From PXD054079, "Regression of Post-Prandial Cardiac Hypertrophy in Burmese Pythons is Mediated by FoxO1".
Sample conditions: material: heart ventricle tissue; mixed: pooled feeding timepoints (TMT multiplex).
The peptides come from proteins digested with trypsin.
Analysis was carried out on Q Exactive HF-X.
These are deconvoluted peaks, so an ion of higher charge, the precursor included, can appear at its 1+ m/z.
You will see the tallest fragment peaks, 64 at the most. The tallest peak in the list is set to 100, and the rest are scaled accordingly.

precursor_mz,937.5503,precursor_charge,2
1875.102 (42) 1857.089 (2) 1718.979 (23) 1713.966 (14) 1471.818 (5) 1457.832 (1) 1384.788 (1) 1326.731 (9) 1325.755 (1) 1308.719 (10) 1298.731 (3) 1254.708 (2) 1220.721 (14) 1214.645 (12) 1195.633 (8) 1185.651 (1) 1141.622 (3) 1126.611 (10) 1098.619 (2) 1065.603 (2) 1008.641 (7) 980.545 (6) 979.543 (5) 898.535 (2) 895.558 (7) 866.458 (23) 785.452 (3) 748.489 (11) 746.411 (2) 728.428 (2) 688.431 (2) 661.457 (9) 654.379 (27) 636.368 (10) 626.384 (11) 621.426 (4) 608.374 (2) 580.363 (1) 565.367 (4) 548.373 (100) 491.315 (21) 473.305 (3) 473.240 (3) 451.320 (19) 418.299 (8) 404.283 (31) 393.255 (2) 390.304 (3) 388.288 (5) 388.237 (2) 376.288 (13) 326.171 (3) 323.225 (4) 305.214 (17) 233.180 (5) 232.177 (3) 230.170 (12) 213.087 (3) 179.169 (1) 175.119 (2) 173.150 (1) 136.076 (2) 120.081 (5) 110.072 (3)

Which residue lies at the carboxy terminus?
Lysine (K).

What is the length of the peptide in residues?
Length: 11 residues.

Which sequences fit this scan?
(+304.21)-VSYPDLFSLPK(+304.21)
Conf.: very strong

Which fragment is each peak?
immonium F at 120.08, immonium Y at 136.08, internal PD at 213.09, tag ion at 305.21, internal PDL at 326.17, a1 at 376.29, b1 at 404.28, y1 at 451.32, internal PDLF at 473.24, b2-H2O at 473.31, b2 at 491.32, y2 at 548.37, a3 at 626.38, b3-H2O at 636.37, b3 at 654.38, y3 at 661.46, y4 at 748.49, b5 at 866.46, y5 at 895.56, b6 at 979.54, b6 13C at 980.55, y6 at 1008.64, a7 at 1098.62, b7 at 1126.61, b8-H2O at 1195.63, y8 at 1220.72, a9 at 1298.73, b9-H2O at 1308.72, b9 at 1326.73